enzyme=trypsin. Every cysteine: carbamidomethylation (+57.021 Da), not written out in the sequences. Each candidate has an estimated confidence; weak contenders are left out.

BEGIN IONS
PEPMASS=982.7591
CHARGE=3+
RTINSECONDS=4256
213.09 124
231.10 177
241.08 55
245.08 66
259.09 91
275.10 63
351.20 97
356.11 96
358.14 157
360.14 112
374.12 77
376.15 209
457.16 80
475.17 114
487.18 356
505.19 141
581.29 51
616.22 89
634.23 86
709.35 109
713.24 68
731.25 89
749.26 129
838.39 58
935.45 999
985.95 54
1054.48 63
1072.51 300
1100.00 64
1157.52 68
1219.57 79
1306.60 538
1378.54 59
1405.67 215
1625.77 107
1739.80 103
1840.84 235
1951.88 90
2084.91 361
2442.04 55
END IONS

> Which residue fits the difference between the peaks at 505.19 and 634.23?
A gap of 129.04 fits glutamate (E), residue mass 129.04.

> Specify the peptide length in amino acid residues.
Its length is 26 residues.

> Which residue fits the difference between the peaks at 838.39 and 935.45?
The step is 97.06; proline (P) has residue mass 97.05 and matches it.

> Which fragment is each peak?
213.09 = int. TE-H2O | 231.10 = int. TE | 241.08 = int. EE-H2O | 245.08 = int. ED | 259.09 = int. EE | 275.10 = b2 | 351.20 = y3 | 356.11 = int. EED-H2O | 358.14 = b3-H2O | 360.14 = int. TEE | 374.12 = int. EED | 376.15 = b3 | 475.17 = int. TEED | 487.18 = b4-H2O | 505.19 = b4 | 581.29 = y5 | 616.22 = b5-H2O | 634.23 = b5 | 709.35 = y7 | 731.25 = b6-H2O | 749.26 = b6 | 838.39 = y8 | 935.45 = y9 | 1054.48 = y10-H2O | 1072.51 = y10 | 1219.57 = y11 | 1306.60 = y12 | 1378.54 = b12 | 1405.67 = y13 | 1625.77 = y15 | 1739.80 = y16 | 1840.84 = y17 | 1951.88 = y18-H2O | 2084.91 = y19 | 2442.04 = y22

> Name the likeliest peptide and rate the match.
(pyro)-QYTEEDLDETNGYVSFHPEGATEGFK
Estimated confidence: 0.99

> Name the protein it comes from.
Multicopper oxidase (SMACR_09228, A0A8S8ZGI2), residues 42 to 67.

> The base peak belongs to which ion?
m/z 935.45: y9, the last 9 residues (PEGATEGFK), charge 1+.

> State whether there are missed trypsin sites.
No, none.